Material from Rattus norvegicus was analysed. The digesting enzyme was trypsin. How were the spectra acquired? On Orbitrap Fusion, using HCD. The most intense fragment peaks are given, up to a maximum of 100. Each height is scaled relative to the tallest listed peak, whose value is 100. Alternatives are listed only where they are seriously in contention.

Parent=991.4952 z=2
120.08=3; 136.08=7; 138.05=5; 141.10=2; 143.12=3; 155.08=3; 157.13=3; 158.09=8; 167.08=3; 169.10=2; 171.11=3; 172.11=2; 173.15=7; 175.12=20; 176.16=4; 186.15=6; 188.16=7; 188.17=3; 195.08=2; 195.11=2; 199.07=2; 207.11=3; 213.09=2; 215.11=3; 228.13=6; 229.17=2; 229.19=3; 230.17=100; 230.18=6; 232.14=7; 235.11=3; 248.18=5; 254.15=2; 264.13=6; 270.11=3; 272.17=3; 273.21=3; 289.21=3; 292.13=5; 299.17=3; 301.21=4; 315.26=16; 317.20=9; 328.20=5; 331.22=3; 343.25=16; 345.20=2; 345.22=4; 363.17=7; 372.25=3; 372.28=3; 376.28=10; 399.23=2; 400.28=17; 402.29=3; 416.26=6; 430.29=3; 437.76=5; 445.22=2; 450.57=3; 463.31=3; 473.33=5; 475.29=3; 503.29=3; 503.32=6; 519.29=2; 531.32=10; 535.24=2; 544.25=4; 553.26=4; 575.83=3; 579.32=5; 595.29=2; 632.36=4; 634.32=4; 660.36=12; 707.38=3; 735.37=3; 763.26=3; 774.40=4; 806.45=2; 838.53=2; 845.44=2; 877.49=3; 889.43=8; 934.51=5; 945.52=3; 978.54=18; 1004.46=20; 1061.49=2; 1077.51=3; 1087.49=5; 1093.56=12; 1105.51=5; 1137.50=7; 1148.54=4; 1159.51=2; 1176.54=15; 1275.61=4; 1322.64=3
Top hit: (tmt)-LGMENDDTAVQYAIGR (confidence 99%)
Modified residues: a TMT 6/10/11-plex tag on the N-terminus; Chemical formula: C81[13C]4H137N22[15N]O29S; Source protein: Cleavage stimulation factor subunit 1 (Cstf1, Q5BJQ6); Residues: 56-71; Protein's organism: Rattus norvegicus; Observed mass: 1980.976 Da
Annotation: [(136.08, "immonium Y"), (143.12, "internal-AV-CO"), (158.09, "y_1-NH3"), (171.11, "internal-AV"), (175.12, "y_1"), (207.11, "internal-YA-CO"), (215.11, "y_2-NH3"), (228.13, "internal-VQ"), (230.17, "tag ion"), (232.14, "y_2"), (235.11, "internal-YA"), (264.13, "internal-QY-CO"), (292.13, "internal-QY"), (299.17, "internal-AVQ"), (315.26, "a_1"), (328.20, "y_3-NH3"), (343.25, "b_1"), (345.22, "y_3"), (363.17, "internal-QYA"), (372.28, "a_2"), (399.23, "y_4-NH3"), (400.28, "b_2"), (416.26, "y_4"), (503.32, "a_3"), (531.32, "b_3"), (579.32, "y_5"), (632.36, "a_4"), (660.36, "b_4"), (707.38, "y_6"), (774.40, "b_5"), (806.45, "y_7"), (877.49, "y_8"), (889.43, "b_6"), (978.54, "y_9"), (1004.46, "b_7"), (1077.51, "a_8"), (1087.49, "b_8-H2O"), (1093.56, "y_10"), (1105.51, "b_8"), (1148.54, "a_9"), (1159.51, "b_9-NH3"), (1176.54, "b_9"), (1275.61, "b_10"), (1322.64, "y_12")]